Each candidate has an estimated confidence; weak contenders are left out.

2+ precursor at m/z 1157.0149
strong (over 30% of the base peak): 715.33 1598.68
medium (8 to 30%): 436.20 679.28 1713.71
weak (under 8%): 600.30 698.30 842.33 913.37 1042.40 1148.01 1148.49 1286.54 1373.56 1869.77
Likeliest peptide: SKNNGVDPQSMIEAYGADTC(cam)R
ID confidence: 90%
PTMs: carbamidomethylation on C20
Molecular formula: C93H149N29O36S2
Calculated mass: 2312.0161 Da
Precursor mass error: -0.4 ppm
Matched intensity: 100%
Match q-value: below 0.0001
Protein match: Leucine--tRNA ligase (leuS, Q88DN1)
Protein positions: 631-651
Residues the ladder does not order: S1-N4, G5-V6, P8-Q9, M11-I12, G16-D18, T19-R21
Ion assignments:
- 1598.68: y14
- 715.33: b7
- 1713.71: y15
- 436.20: y3
- 679.28: y6
- 913.37: y8
- 698.30: b7-NH3
- 1042.40: y9
- 1373.56: y12
- 1148.49: p-NH3^2
- 600.30: b6
- 1148.01: p-H2O^2
- 842.33: y7
- 1869.77: y17
- 1286.54: y11

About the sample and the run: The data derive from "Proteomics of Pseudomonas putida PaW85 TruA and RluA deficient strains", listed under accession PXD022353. Source species: Pseudomonas putida KT2440. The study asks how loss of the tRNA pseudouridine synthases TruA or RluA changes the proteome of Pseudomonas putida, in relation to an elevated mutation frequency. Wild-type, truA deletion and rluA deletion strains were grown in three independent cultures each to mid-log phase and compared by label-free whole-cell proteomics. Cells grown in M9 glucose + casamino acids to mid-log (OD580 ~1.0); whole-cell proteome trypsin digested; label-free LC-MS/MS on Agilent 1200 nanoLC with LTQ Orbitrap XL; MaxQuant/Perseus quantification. Recorded for this sample: strain: PaW85 (KT2440 isogenic); material: whole cells; genotype: wild type; medium: M9 glucose + casamino acids; time: mid-log phase. Digestion enzyme: trypsin. Instrument for these spectra: LTQ Orbitrap XL.